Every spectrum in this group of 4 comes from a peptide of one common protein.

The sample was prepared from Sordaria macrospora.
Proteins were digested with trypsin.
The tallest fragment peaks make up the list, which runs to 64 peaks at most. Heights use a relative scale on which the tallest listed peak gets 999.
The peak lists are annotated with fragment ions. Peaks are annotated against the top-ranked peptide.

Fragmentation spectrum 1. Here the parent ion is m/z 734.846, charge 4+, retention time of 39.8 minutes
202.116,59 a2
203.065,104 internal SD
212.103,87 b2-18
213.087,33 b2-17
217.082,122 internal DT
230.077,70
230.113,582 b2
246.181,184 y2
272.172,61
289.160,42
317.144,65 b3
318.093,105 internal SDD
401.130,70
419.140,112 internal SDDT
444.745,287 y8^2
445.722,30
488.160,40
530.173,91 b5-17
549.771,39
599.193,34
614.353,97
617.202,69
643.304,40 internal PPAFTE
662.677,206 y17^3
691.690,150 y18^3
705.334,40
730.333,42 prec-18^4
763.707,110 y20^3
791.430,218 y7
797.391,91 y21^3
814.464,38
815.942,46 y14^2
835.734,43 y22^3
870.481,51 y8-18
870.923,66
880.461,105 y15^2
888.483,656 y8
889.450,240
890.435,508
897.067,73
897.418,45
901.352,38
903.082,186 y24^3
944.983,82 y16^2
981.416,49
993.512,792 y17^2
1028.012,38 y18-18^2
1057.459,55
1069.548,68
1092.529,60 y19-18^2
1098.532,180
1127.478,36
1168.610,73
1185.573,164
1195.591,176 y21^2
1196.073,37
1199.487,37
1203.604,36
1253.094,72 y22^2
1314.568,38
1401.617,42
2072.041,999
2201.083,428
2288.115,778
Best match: TQSDDTSESPEEEVRETKPPAFTEVK [very strong]

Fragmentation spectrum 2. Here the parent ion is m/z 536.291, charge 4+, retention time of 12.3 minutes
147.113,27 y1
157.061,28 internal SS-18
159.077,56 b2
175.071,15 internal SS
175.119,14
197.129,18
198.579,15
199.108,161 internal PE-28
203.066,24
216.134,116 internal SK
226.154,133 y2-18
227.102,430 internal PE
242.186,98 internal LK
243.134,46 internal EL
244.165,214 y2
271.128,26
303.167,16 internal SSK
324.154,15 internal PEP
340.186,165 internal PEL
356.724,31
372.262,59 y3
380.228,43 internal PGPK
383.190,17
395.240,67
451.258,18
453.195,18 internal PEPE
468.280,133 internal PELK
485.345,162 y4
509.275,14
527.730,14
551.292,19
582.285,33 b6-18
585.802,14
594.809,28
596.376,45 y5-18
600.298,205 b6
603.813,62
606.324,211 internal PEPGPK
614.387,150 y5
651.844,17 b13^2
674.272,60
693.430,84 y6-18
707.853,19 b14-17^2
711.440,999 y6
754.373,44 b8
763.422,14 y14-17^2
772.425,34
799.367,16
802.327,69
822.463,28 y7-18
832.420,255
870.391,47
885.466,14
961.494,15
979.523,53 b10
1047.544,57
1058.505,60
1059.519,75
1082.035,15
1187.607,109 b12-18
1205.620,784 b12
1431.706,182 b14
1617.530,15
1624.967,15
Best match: ASSKPEPGPKPEPEPELKPK [very strong]

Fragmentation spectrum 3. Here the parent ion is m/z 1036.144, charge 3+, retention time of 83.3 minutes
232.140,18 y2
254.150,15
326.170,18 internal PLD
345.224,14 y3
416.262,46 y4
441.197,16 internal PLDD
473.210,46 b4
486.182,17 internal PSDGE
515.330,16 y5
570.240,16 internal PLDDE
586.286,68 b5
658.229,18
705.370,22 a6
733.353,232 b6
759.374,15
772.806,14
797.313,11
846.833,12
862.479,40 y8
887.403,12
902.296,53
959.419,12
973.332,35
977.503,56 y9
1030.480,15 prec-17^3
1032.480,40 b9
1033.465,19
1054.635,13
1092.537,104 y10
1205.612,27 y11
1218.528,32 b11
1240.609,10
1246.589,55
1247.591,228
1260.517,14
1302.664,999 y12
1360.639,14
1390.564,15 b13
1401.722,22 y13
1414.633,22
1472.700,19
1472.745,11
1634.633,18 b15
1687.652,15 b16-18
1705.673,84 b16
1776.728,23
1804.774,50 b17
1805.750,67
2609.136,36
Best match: SRNDIFPSDGEGDEDAVPLDDEFAVALGR [very strong]

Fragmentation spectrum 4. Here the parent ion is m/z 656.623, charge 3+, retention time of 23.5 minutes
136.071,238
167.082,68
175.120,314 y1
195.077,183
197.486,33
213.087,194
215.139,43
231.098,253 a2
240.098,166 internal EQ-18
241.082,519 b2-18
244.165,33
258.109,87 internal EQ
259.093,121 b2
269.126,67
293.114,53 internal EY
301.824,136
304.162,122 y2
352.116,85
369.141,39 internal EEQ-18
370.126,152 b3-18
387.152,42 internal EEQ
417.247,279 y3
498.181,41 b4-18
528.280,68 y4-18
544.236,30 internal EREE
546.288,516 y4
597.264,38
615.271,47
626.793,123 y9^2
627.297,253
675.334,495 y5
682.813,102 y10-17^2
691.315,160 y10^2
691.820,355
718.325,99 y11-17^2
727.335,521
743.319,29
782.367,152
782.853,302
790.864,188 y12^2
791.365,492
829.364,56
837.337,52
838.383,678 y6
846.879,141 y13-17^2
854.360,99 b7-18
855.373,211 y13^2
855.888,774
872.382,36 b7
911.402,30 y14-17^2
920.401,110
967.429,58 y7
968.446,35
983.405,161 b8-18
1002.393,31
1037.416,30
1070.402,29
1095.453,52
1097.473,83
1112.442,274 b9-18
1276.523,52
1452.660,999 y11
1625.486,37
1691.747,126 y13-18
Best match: EEEQAEREEYEEIER [very strong]

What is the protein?
Uncharacterized protein (SMACR_03970, A0A8S8ZVY7).

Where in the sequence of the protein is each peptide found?
SRNDIFPSDGEGDEDAVPLDDEFAVALGR (272-300), EEEQAEREEYEEIER (370-384), ASSKPEPGPKPEPEPELKPK (404-423), TQSDDTSESPEEEVRETKPPAFTEVK (443-468).

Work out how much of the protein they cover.
90 out of 509 residues (18%).